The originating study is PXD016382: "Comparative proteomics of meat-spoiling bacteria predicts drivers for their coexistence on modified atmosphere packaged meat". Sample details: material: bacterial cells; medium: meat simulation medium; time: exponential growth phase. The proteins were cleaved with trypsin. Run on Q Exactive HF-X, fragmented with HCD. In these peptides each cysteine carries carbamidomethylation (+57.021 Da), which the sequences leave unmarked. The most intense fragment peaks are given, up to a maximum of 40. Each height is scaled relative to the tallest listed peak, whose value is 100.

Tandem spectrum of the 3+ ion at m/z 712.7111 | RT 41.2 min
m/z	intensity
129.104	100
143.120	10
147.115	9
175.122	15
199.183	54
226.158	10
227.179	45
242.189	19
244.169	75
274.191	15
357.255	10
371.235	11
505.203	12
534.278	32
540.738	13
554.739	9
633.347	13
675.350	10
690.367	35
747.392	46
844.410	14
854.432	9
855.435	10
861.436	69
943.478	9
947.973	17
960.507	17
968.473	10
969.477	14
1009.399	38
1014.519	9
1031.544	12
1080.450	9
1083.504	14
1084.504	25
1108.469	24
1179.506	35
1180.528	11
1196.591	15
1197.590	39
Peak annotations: y1 (147.115) | y2 (244.169) | y3 (357.255) | y16²⁺ (947.973) | b2 (242.189) | b3 (371.235) | y1-H2O (129.104) | y2-H2O (226.158)
Best match: LKEINKM[+15.9949]EEDGTFEVLPK 0.90
Calculated monoisotopic mass: 2135.0820 Da; Bonds covered: 5 of 17; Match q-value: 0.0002; Taxon: Carnobacterium maltaromaticum; Precursor neutral mass: 2135.111 Da; Order taken from the database: L1-K2, I4-V15
Probable co-eluting peptide: TDNPEHEDAVAVNGGVMEVR (3+, m/z 713.67): y1 (175.122) | y2 (274.191) | y4 (534.278) | y5 (633.347) | y6 (690.367) | y7 (747.392) | y8 (861.436) | y9 (960.507) | b9 (1009.399) | y10 (1031.544) | b10 (1108.469) | b11 (1179.506)